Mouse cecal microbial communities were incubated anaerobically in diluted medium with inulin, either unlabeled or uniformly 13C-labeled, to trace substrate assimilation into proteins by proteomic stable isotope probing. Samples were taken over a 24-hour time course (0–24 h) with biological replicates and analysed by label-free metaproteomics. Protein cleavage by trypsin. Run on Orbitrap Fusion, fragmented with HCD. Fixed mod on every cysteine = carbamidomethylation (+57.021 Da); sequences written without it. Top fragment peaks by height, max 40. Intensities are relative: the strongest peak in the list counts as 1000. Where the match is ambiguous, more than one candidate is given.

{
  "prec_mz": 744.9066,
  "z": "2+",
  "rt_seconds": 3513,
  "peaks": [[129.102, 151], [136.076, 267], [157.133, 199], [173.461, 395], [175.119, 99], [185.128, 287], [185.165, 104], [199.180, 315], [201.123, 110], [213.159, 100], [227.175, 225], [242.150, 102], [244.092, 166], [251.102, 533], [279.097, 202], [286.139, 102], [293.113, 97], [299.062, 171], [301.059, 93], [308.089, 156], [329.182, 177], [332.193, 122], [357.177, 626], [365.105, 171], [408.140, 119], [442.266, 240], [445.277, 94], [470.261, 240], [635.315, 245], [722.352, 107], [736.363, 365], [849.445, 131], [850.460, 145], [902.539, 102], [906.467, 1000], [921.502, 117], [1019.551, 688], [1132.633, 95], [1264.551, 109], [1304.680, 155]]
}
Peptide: IAGDILGITPEAYR
Posterior probability: 99%
Modifications: none
Molecular formula: C67H109N17O21
Monoisotopic mass: 1487.7984 Da
Mass error: +0.2 ppm
Matched intensity: 64%
Measured neutral mass: 1487.799 Da
Order not shown by the fragments: I1-A2, P10-Y13
Marked peaks:
  175.119 y1
  635.315 y5
  736.363 y6
  849.445 y7
  906.467 y8
  1019.551 y9
  1132.633 y10
  1304.680 y12
  185.128 b2
  242.150 b3
  357.177 b4
  470.261 b5
  157.133 a2
  329.182 a4
  442.266 a5
  199.180 internal IL-CO
  227.175 internal IL
  244.092 internal AGD
  286.139 internal GDI
  136.076 imm Y